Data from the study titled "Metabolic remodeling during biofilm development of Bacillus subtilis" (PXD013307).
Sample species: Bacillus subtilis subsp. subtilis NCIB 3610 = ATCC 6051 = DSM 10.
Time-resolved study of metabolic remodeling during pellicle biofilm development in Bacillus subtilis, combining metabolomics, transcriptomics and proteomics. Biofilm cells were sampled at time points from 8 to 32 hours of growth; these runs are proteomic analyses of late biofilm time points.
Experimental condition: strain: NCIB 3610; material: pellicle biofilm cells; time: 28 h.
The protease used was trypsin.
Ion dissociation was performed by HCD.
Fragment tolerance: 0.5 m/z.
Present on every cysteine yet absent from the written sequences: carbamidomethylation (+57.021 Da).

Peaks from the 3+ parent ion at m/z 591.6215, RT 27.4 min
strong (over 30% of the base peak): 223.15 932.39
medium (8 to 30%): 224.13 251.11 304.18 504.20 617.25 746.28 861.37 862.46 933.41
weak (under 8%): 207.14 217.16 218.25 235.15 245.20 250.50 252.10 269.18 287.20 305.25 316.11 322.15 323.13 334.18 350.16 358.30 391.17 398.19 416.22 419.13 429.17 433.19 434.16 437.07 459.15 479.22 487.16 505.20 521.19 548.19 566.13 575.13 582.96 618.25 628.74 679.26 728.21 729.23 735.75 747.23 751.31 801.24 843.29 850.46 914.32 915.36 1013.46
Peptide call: TAMLTGDHEDTAQAIAK (more likely than not, 70%)
Peak annotations:
m/z 218.25: y2
m/z 304.18: b3
m/z 735.75: y14^2
m/z 801.24: y15^2